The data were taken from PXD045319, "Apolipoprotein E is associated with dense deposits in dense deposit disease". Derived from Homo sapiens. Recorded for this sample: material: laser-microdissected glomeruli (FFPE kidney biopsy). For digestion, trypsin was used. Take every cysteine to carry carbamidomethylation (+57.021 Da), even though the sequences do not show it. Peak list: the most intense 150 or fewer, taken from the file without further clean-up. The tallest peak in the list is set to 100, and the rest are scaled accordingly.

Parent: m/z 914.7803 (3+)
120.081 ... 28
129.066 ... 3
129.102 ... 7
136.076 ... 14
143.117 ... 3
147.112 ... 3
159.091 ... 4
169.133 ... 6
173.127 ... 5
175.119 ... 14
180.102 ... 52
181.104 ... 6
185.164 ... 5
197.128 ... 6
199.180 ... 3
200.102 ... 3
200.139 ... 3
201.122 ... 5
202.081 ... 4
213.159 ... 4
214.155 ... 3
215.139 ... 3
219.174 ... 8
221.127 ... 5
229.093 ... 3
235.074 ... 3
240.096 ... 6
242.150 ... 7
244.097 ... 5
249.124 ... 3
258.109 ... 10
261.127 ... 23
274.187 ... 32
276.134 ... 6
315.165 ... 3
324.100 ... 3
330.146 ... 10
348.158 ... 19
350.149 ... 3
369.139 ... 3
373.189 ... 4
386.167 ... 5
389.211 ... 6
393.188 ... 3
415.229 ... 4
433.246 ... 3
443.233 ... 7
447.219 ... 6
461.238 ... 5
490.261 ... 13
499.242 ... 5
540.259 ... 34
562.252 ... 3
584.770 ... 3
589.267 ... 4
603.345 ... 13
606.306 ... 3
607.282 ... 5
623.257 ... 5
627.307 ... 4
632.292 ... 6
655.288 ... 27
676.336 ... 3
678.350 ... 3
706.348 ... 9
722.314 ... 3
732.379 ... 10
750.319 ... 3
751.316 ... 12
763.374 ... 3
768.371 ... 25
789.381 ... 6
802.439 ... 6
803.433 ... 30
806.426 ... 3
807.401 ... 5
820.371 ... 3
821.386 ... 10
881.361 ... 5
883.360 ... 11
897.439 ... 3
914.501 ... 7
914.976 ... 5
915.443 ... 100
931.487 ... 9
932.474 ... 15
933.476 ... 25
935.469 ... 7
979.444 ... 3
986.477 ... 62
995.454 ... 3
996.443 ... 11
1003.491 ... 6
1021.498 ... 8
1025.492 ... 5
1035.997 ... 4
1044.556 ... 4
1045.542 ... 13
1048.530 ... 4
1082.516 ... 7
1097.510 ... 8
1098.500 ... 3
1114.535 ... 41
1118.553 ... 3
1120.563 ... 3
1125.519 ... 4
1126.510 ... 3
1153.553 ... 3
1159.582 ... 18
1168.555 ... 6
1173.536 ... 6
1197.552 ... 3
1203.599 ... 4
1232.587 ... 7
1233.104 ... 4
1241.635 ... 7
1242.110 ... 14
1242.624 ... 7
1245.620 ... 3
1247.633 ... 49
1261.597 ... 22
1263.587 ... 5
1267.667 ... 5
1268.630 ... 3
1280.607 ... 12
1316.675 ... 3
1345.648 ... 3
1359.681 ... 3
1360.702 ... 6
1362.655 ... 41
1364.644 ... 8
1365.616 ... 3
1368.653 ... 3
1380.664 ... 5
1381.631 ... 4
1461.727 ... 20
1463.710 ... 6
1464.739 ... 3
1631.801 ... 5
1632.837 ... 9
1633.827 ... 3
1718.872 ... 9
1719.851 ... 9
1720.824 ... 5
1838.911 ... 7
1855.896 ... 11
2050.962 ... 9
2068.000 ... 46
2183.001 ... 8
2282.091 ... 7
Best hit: IM[+15.9949]SLVDPN[+0.9840]HSGLVTFQAFIDFMSR (confidence 90%)
PTMs: oxidation on M2 and deamidation on N8
Formula: C123H188N30O37S2
Precursor error: -0.1 ppm
Cleavages seen: 19 of 23
Protein match: Alpha-actinin-4 (ACTN4, O43707)
Residues: 814-837
Species: Homo sapiens
Precursor neutral mass: 2741.319 Da
Assignments: 120.081: immonium F, 173.127: int SL-CO, 175.119: y1, 185.164: int LV-CO, 197.128: b2-CH4SO, 200.102: int QA, 201.122: int SL, 213.159: int LV, 221.127: int TF-CO, 235.074: int M[+15.9949]S, 249.124: int TF, 261.127: b2, 276.134: int FQ, 330.146: b3-H2O, 348.158: b3, 350.149: int PN[+0.9840]H, 393.188: y3, 433.246: a4, 443.233: b4-H2O, 461.238: b4, 540.259: y4, 584.770: b11++, 607.282: int PN[+0.9840]HSGL, 655.288: y5, 768.371: y6, 807.401: y14-H2O++, 897.439: y7-H2O, 986.477: y8, 1025.492: y18-H2O++, 1097.510: y9-NH3, 1114.535: y9, 1232.587: b22-NH3++, 1233.104: y22-NH3++, 1261.597: y10, 1263.587: b12-H2O, 1362.655: y11, 1380.664: b13, 1461.727: y12, 1463.710: b14-H2O, 1631.801: y14, 1718.872: y15, 1838.911: y16-NH3, 1855.896: y16, 2050.962: y18-NH3, 2068.000: y18, 2183.001: y19, 2282.091: y20